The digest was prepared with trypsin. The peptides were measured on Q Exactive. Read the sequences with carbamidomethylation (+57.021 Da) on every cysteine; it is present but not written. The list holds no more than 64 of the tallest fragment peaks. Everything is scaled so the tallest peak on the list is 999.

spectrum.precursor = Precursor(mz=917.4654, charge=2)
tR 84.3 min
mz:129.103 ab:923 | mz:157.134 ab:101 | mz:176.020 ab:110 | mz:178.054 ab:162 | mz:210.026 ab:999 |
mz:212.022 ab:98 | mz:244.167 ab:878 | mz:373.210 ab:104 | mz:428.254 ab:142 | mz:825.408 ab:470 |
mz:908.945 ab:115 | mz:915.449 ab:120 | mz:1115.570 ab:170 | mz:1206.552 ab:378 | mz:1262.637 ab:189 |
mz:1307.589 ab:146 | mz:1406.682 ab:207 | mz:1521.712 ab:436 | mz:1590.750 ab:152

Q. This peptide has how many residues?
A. A total of 17 residues.

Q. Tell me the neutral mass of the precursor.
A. 1832.916 Da, i.e. (m/z − 1.00728) × 2.

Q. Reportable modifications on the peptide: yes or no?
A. Negative.

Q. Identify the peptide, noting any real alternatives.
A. AIKDGSFTVEINDAEPK
Conf.: confident
Not ruled out: nothing close

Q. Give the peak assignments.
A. 129.103 y1-H2O; 244.167 y2; 825.408 y15(2+); 1521.712 y14; 1406.682 y13; 1262.637 y11; 1115.570 y10; 1590.750 b15; 428.254 b4; 915.449 y8; 908.945 p-NH3(2+); 373.210 y3; 157.134 a2